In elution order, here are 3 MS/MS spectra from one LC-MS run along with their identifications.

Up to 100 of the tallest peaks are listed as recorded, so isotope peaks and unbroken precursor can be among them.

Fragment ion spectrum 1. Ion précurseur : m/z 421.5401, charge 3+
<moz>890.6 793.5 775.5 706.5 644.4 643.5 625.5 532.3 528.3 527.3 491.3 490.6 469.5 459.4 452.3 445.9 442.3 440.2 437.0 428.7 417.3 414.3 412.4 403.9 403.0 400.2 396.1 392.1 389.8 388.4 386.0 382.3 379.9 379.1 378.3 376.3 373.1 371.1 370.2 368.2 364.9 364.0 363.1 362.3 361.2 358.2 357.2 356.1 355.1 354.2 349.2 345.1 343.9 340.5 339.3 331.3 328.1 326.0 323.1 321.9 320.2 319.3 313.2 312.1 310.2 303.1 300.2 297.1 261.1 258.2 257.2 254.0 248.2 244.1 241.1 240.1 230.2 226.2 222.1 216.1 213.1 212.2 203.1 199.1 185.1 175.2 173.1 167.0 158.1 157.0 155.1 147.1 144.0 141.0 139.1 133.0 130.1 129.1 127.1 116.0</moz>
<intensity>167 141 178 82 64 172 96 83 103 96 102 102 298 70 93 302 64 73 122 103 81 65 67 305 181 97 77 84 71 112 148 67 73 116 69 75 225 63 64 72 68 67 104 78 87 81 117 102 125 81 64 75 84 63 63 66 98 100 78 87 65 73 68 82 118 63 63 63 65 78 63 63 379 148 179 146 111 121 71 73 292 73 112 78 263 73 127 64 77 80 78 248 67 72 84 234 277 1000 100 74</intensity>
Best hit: C(+57.02)PDPSSKKDTK (prob. 99%)
Elemental formula: C51H87N15O20S
Source protein: Nascent polypeptide-associated complex subunit alpha, muscle-specific form (Naca, P70670)
Peak assignments: 147.1 (y1), 248.2 (y2), 363.1 (y3), 491.3 (y4), 310.2 (y5++), 706.5 (y6), 354.2 (y6++), 793.5 (y7), 890.6 (y8), 445.9 (y8++), 258.2 (b2), 373.1 (b3), 129.1 (y1-H2O), 240.1 (b2-H2O), 355.1 (b3-H2O), 133.0 (a1)

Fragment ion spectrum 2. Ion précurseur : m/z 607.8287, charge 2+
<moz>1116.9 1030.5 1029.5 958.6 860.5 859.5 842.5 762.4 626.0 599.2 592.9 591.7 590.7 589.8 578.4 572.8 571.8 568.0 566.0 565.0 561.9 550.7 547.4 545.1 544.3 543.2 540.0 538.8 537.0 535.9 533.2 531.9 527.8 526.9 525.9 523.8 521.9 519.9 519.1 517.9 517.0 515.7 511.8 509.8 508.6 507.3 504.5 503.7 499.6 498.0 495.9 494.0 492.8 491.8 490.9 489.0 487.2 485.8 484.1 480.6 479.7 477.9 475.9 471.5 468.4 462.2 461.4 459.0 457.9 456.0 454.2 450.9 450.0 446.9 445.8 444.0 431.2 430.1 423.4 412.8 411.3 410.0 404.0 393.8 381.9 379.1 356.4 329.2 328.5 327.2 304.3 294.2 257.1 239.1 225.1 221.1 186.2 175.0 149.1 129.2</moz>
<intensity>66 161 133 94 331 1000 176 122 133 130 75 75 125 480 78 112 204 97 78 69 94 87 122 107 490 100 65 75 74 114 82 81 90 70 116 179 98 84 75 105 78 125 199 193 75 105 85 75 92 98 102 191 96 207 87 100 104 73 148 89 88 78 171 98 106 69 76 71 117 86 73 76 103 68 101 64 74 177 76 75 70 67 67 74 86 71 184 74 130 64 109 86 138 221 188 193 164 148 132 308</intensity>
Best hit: GKAVPSKNEER (prob. 99%)
Elemental formula: C50H87N17O18
Peak assignments: 175.0 (y1), 304.3 (y2), 762.4 (y6), 381.9 (y6++), 859.5 (y7), 958.6 (y8), 479.7 (y8++), 1029.5 (y9), 186.2 (b2), 257.1 (b3), 356.4 (b4), 239.1 (b3-H2O), 860.5 (y7 13C)

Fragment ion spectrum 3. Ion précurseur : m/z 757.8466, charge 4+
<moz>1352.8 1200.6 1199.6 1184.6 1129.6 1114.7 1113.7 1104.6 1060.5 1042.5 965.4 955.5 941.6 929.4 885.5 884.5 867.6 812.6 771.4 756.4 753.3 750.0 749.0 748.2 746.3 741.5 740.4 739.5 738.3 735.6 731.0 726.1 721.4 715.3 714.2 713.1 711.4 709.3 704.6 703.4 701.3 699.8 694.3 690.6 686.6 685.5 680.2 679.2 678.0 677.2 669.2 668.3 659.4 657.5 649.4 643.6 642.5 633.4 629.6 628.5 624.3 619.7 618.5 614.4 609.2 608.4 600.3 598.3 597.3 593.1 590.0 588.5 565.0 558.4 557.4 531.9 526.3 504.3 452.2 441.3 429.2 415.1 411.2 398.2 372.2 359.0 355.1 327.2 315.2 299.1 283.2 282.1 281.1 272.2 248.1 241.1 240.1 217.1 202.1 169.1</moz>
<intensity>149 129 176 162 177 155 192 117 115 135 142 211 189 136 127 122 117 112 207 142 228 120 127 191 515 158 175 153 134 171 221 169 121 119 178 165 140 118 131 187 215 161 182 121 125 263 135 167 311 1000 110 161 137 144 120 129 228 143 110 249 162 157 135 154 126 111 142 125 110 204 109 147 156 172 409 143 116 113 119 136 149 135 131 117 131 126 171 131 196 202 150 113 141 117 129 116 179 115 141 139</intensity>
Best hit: GHSGSSEESSDSEEEAAPAASAAQAKPALEK (prob. 99%)
Elemental formula: C122H194N36O54
Source protein: Treacle protein (Tcof1, O08784)
Peak assignments: 557.4 (y5), 685.5 (y6), 884.5 (y8), 1113.7 (y11), 1184.6 (y12), 1352.8 (y14), 677.2 (y14++), 748.2 (y16++), 812.6 (y17++), 941.6 (y19++), 771.4 (b8), 1060.5 (b11), 867.6 (y8-NH3), 624.3 (b7-H2O), 398.2 (a5), 614.4 (a7), 703.4 (b14++ or y15-H2O++), 1042.5 (y21++ or b11-H2O), 1129.6 (y23++ or b12-H2O), 558.4 (y5 13C), 686.6 (y6 13C), 1114.7 (y11 13C)

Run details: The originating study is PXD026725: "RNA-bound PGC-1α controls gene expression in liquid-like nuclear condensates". Sample origin: Mus musculus. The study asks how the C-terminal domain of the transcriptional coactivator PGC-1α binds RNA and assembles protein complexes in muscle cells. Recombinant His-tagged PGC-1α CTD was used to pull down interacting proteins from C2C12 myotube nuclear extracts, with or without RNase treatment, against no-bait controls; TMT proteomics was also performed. The protease used was trypsin. Fragment masses are of low resolution, good to about 0.5 m/z.